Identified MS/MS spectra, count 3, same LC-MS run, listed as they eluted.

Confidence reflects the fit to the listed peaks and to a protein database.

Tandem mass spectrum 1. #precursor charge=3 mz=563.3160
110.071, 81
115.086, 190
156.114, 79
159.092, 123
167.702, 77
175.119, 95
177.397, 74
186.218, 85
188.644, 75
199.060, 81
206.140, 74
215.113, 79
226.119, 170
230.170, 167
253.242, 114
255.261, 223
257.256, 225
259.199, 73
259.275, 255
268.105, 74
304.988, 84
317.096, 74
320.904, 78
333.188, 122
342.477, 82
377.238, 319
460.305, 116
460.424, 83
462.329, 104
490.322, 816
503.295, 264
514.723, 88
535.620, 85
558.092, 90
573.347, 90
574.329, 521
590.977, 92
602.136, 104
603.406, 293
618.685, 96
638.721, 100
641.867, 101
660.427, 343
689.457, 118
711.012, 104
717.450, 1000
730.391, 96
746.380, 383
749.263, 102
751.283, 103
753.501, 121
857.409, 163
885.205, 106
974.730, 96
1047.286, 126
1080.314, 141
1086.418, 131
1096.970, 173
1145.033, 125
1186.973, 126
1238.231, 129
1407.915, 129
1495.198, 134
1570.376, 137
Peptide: [TMT6plex]-FIIGGPQGDAGLTGR (99%)
From protein: S-adenosylmethionine synthase (MGAL_10B001377, A0A8B6BFG4)
Taxon: Mytilus galloprovincialis
Interpreted peaks: 175.119 [y1+]; 215.113 [y2-NH3+]; 226.119 [internal-PQ]; 230.170 [cleaved tag]; 333.188 [y3+]; 377.238 [b1+]; 462.329 [a2+]; 490.322 [b2+]; 503.295 [y5+]; 574.329 [y6+]; 603.406 [b3+]; 660.427 [b4+]; 689.457 [a5+]; 717.450 [b5+]; 746.380 [y8+]; 857.409 [y9-NH3+]

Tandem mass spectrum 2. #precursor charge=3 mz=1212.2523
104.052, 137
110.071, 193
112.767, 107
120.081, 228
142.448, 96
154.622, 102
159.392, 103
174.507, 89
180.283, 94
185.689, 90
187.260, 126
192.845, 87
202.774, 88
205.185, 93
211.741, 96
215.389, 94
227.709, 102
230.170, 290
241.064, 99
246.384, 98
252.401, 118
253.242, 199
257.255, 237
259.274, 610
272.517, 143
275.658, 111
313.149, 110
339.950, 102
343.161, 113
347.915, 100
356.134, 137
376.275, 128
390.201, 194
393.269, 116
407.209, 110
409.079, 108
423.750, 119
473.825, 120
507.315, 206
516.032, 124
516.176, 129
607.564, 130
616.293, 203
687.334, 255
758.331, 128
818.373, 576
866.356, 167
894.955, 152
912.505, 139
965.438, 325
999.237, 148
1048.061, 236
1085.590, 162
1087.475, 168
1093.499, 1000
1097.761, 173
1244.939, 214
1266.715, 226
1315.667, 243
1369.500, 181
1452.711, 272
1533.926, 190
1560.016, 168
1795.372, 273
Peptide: [TMT6plex]-C[Carbamidomethyl]PEAMFQPSFLGMESAGLHETTYNSIMK[TMT6plex] (90%)
From protein: Actin beta/gamma 1 (MGAL_10B046341, A0A8B6ERS1)
Taxon: Mytilus galloprovincialis
Interpreted peaks: 104.052 [imm M]; 110.071 [imm H]; 120.081 [imm F]; 230.170 [cleaved tag]; 313.149 [internal-QPS]; 376.275 [y1+]; 390.201 [b1+]; 507.315 [y2+]; 616.293 [b3+]; 687.334 [b4+]; 818.373 [b5+]; 965.438 [b6+]; 1085.590 [y7+]; 1093.499 [b7+]; 1315.667 [y9+]; 1452.711 [y10+]

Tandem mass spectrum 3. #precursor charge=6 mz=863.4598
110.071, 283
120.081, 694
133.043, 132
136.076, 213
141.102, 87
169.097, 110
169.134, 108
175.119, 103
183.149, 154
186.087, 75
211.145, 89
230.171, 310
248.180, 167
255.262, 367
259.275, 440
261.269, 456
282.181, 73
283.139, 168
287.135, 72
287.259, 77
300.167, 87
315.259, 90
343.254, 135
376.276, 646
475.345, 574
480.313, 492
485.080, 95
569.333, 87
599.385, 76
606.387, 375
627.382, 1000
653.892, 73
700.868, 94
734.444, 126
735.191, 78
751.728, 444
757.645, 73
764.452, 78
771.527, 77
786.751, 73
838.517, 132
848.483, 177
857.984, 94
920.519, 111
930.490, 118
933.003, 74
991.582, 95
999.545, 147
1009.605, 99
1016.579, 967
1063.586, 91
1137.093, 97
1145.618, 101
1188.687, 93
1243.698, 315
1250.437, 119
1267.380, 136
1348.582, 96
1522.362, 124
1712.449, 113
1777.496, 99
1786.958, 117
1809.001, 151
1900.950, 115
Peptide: [TMT6plex]-IHFPLATYAPVISAEK[TMT6plex]AYHEQLSVAEITNAC[Carbamidomethyl]FEPANQMVK[TMT6plex] (90%)
Interpreted peaks: 110.071 [imm H]; 120.081 [imm F]; 133.043 [imm C(cam)]; 136.076 [imm Y]; 141.102 [internal-AP-CO]; 169.097 [internal-AP]; 183.149 [internal-PL-CO]; 186.087 [internal-NA]; 211.145 [internal-PL]; 230.171 [cleaved tag]; 282.181 [internal-PLA]; 283.139 [internal-PAN]; 287.135 [internal-TNA]; 315.259 [a1+]; 343.254 [b1+]; 376.276 [y1+]; 475.345 [y2+]; 480.313 [b2+]; 599.385 [a3+]; 606.387 [y3+]; 627.382 [b3+]; 734.444 [y4+]; 848.483 [y5+]; 920.519 [b15++]; 999.545 [y7-NH3+]; 1009.605 [b7+]; 1016.579 [y7+]; 1145.618 [y8+]; 1243.698 [b9+]

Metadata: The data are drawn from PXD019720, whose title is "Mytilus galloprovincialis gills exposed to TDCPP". Sample species: Mytilus galloprovincialis. The sample: run type: fraction series; material: gills; mixed conditions: control, solvent control (acetone) and TDCPP 10 µg/L at 7 and 28 days; extract: high pH reversed-phase peptide fraction; fraction: fraction 7. Cleavage enzyme: trypsin. Acquisition instrument: LTQ Orbitrap Elite.